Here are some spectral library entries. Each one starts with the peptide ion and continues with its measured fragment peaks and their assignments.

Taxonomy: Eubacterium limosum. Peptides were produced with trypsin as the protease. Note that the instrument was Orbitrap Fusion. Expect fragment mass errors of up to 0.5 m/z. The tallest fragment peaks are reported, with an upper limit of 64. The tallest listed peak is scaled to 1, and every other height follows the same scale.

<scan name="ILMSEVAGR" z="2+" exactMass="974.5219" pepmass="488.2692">
<mz_array>171.11 199.15 200.20 227.16 228.21 232.16 303.21 313.24 358.29 375.33 402.30 403.25 427.31 431.54 434.13 435.22 436.12 445.37 446.56 453.58 457.32 458.29 461.22 462.17 462.93 467.07 467.96 470.37 473.20 476.50 477.66 479.13 479.76 481.80 482.69 522.87 531.30 532.32 555.79 556.42 574.33 575.37 582.83 593.56 594.39 603.43 609.76 613.80 616.20 617.19 618.31 619.33 647.40 673.38 674.52 716.38 744.38 745.38 749.37 750.34 751.32 792.35 862.51 863.53</mz_array>
<intensity_array>0.032 0.207 0.026 0.318 0.034 0.097 0.091 0.065 0.076 0.128 0.136 0.029 0.020 0.022 0.021 0.028 0.031 0.104 0.029 0.077 0.041 0.037 0.087 0.184 0.027 0.116 0.024 0.022 0.019 0.055 0.034 0.219 0.100 0.053 0.063 0.259 0.081 0.025 0.173 0.086 0.075 0.035 0.041 0.546 0.101 0.019 0.026 0.039 0.033 0.108 0.323 0.110 0.026 0.060 0.019 0.021 0.078 0.028 1.000 0.349 0.019 0.047 0.036 0.020</intensity_array>
<annotation>"" "a2" "" "b2" "" "y2" "y3" "" "b3" "y7^2+" "y4" "y4 13C" "b4-H2O" "" "" "" "" "b4" "b4 13C" "" "" "" "" "" "" "" "" "" "" "" "" "precursor-H2O^2+" "" "" "" "" "y5" "y5 13C" "" "" "b5" "b5 13C" "" "" "" "" "" "" "" "" "y6" "y6 13C" "" "b6" "b6 13C" "a7" "b7" "b7 13C" "y7" "y7 13C" "" "" "y8" "y8 13C"</annotation>
</scan>
Confidence: secure

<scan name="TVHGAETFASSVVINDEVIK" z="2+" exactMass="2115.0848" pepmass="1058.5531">
<mz_array>488.27 678.41 687.82 696.47 717.48 718.49 746.43 825.40 826.54 830.61 831.54 832.46 840.76 841.81 843.57 844.55 880.34 902.34 903.14 914.60 915.48 929.68 930.67 950.55 959.24 960.21 986.44 1028.87 1041.28 1050.20 1115.65 1116.72 1169.70 1170.69 1187.62 1202.70 1203.73 1204.81 1230.07 1273.77 1274.82 1275.85 1286.75 1287.78 1288.73 1373.85 1374.84 1375.75 1400.81 1420.76 1421.85 1430.43 1495.87 1496.86 1497.85 1498.79 1514.90 1521.91 1522.88 1630.05 1652.02 1780.11 1781.11 1858.14</mz_array>
<intensity_array>0.081 0.090 0.106 0.076 0.122 0.136 0.094 0.086 0.088 0.168 0.141 0.071 0.268 0.104 0.105 0.090 0.072 0.191 0.078 0.233 0.176 0.214 0.143 0.139 1.000 0.085 0.074 0.077 0.159 0.450 0.094 0.130 0.083 0.144 0.095 0.196 0.263 0.111 0.070 0.175 0.297 0.095 0.170 0.219 0.106 0.632 0.208 0.086 0.127 0.069 0.244 0.090 0.185 0.170 0.109 0.083 0.070 0.102 0.160 0.095 0.088 0.226 0.080 0.070</intensity_array>
<annotation>"" "b7-H2O" "" "b7" "y6" "" "" "" "" "y7" "" "" "" "" "b8" "" "" "" "" "b9" "" "y8" "y8 13C" "" "" "" "" "y9" "" "" "y10" "" "b12-H2O" "" "b12" "y11" "" "" "" "y12" "" "" "b13" "" "" "" "" "" "" "y13" "" "" "b15-H2O" "" "" "" "" "y14" "" "" "" "" "" ""</annotation>
</scan>
Confidence: secure

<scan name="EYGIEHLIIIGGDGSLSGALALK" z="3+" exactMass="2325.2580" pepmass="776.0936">
<mz_array>534.79 572.37 573.42 591.46 605.94 659.54 686.44 706.02 710.03 722.11 734.24 739.03 740.95 741.74 742.91 747.08 748.19 749.34 750.72 753.68 754.46 755.64 758.35 761.17 762.12 764.03 768.08 769.24 769.97 823.22 825.68 834.53 835.38 841.48 847.11 853.83 860.43 869.40 877.83 878.62 879.62 898.74 906.70 934.72 939.37 942.22 955.60 976.79 989.65 998.10 998.93 1025.61 1033.28 1034.21 1035.27 1064.34 1068.51 1069.59 1082.29 1090.45 1091.23 1145.68 1163.76 1182.65</mz_array>
<intensity_array>0.065 0.268 0.163 0.056 0.055 0.156 0.078 0.055 0.113 0.055 0.054 0.113 1.000 0.646 0.103 0.052 0.079 0.107 0.136 0.091 0.197 0.214 0.214 0.164 0.088 0.151 0.072 0.052 0.105 0.075 0.160 0.102 0.068 0.055 0.082 0.065 0.049 0.060 0.207 0.192 0.069 0.049 0.052 0.063 0.054 0.094 0.128 0.061 0.068 0.057 0.200 0.057 0.084 0.189 0.058 0.099 0.080 0.065 0.081 0.150 0.235 0.108 0.049 0.066</intensity_array>
<annotation>"" "y6" "" "" "" "y7" "y15^2+" "b13^2+" "" "" "" "" "" "" "" "" "" "" "" "" "y8-H2O" "" "" "" "" "" "" "" "" "" "b16-H2O^2+" "b16^2+" "" "" "" "" "" "" "" "" "" "" "b18^2+" "" "" "b19^2+" "b8" "" "" "" "b20^2+" "" "" "b21^2+" "" "" "b9" "b9 13C" "" "" "" "y13" "b10-H2O" ""</annotation>
</scan>
Confidence: secure

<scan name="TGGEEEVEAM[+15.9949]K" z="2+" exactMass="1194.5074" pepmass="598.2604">
<mz_array>216.11 345.03 357.98 365.27 420.74 447.28 456.31 458.67 467.50 474.13 475.18 494.28 495.29 519.07 519.83 527.70 528.42 544.94 545.91 550.10 557.32 558.48 560.98 563.72 564.70 565.70 566.42 567.62 572.31 575.12 576.14 577.06 580.30 581.03 582.77 584.43 585.15 585.98 587.86 589.24 590.08 593.29 638.72 684.37 691.96 696.56 701.60 702.38 703.35 722.41 723.32 759.22 791.40 813.42 835.70 851.43 852.48 861.17 902.39 1037.44 1038.64 1049.48 1094.59 1095.63</mz_array>
<intensity_array>0.035 0.076 0.041 0.106 0.048 0.044 0.078 0.049 0.035 0.067 0.058 0.305 0.113 0.076 0.053 0.079 0.043 0.103 0.220 0.080 0.099 0.083 0.054 1.000 0.060 0.052 0.097 0.106 0.078 0.060 0.080 0.037 0.120 0.090 0.119 0.035 0.085 0.124 0.041 0.506 0.113 0.176 0.049 0.069 0.059 0.035 0.073 0.072 0.066 0.374 0.092 0.056 0.097 0.050 0.049 0.273 0.059 0.051 0.055 0.115 0.118 0.092 0.036 0.046</intensity_array>
<annotation>"b3" "" "" "y3" "" "" "b5-H2O" "" "" "b5" "" "y4" "y4 13C" "" "" "" "" "" "" "" "" "" "" "" "" "" "" "" "" "" "" "" "" "" "" "" "" "" "" "precursor-H2O^2+" "" "y5" "" "b7-H2O" "" "" "" "b7" "" "y6" "y6 13C" "" "" "b8-H2O" "" "y7" "y7 13C" "" "b9" "y9" "" "b10" "y10" ""</annotation>
</scan>
Confidence: secure

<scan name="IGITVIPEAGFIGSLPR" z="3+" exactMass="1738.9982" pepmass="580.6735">
<mz_array>247.10 272.12 353.96 385.28 466.49 472.26 484.35 496.19 497.26 529.32 530.42 538.38 545.45 549.79 550.69 554.21 555.40 560.20 562.69 563.50 565.02 566.08 567.09 568.25 569.63 571.50 572.29 573.01 574.37 597.42 598.55 606.34 607.08 618.89 629.00 630.02 635.00 642.41 658.55 659.53 676.42 678.54 682.98 685.59 687.20 690.82 691.58 692.50 706.43 717.31 718.24 726.13 727.04 729.17 735.03 743.57 747.81 756.63 758.63 764.67 765.42 807.04 1098.62 1099.67</mz_array>
<intensity_array>0.022 0.026 0.017 0.016 0.017 0.032 0.022 0.037 0.020 0.134 0.037 0.022 0.024 0.037 0.030 0.032 0.090 0.024 0.044 0.042 0.025 0.041 0.025 0.018 1.000 0.060 0.117 0.077 0.023 0.067 0.028 0.084 0.070 0.017 0.033 0.018 0.041 0.025 0.016 0.017 0.017 0.027 0.016 0.085 0.021 0.033 0.091 0.038 0.016 0.031 0.018 0.035 0.017 0.025 0.020 0.017 0.016 0.023 0.021 0.029 0.029 0.022 0.035 0.020</intensity_array>
<annotation>"" "y2" "" "" "" "y4" "b5" "" "" "y5" "y5 13C" "" "" "b11^2+" "" "" "" "" "" "" "" "" "" "" "" "" "y11^2+" "" "" "b6" "b6 13C" "b12^2+" "" "" "y12^2+" "" "b13^2+" "y6" "" "" "" "" "" "" "" "" "" "" "" "" "" "" "" "y14^2+" "b15^2+" "" "" "" "" "" "" "" "b11" "b11 13C"</annotation>
</scan>
Confidence: secure